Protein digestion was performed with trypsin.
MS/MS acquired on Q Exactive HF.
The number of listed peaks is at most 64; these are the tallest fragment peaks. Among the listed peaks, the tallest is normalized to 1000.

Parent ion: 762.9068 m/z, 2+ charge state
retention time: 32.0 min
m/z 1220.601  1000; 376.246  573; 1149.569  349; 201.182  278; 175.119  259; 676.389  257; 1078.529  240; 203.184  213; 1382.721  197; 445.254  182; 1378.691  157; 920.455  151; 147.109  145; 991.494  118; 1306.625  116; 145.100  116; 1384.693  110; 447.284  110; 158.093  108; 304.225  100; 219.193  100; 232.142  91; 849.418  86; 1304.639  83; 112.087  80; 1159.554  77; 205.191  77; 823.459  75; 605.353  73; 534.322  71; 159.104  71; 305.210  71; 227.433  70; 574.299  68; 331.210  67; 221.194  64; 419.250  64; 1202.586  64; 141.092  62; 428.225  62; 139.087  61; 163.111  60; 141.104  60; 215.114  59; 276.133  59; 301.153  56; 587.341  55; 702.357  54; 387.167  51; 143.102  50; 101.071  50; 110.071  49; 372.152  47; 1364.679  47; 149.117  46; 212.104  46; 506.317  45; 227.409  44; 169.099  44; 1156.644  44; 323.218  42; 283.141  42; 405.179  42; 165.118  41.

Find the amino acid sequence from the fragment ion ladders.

The 2+ precursor at m/z 762.9068 corresponds to a neutral mass of 1523.799 Da.

y ladder, read from the C-terminal end, beginning with water plus a proton (19.018):
y1 175.119: +156.101 = R
y2 232.142: +57.023 = G
y3 331.210: +99.068 = V
y4 445.254: +114.044 = N
y5 574.299: +129.045 = E
y6 702.357: +128.058 = Q
y7 849.418: +147.061 = F
y8 920.455: +71.037 = A
y9 991.494: +71.039 = A
y10 1078.529: +87.035 = S
y11 1149.569: +71.040 = A
Difference between MH+ and the last y ion: 375.24 = A with the terminal +304.21

Starting from a proton (1.007), the b series reads from the N-terminus:
b1 376.246: +375.239 = A with the terminal +304.21
b2 447.284: +71.038 = A
b3 534.322: +87.038 = S
b4 605.353: +71.031 = A
b5 676.389: +71.036 = A
b6 823.459: +147.070 = F

The peptide assignment is (+304.21)-AASAAFQENVGR, for which the calculated mass is 1523.800 Da.

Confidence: confident, 99%
Annotated peaks:
| m/z | ion |
|---|---|
| 101.071 | Imm-Q |
| 112.087 | Imm-R-17 |
| 158.093 | y(1)-17 |
| 175.119 | y(1) |
| 215.114 | y(2)-17 |
| 232.142 | y(2) |
| 276.133 | internal-FQ |
| 305.210 | whole tag |
| 331.210 | y(3) |
| 372.152 | internal-QEN |
| 376.246 | b(1) |
| 387.167 | internal-FQE-18 |
| 405.179 | internal-FQE |
| 428.225 | y(4)-17 |
| 445.254 | y(4) |
| 447.284 | b(2) |
| 506.317 | a(3) |
| 534.322 | b(3) |
| 574.299 | y(5) |
| 587.341 | b(4)-18 |
| 605.353 | b(4) |
| 676.389 | b(5) |
| 702.357 | y(6) |
| 823.459 | b(6) |
| 849.418 | y(7) |
| 920.455 | y(8) |
| 991.494 | y(9) |
| 1078.529 | y(10) |
| 1149.569 | y(11) |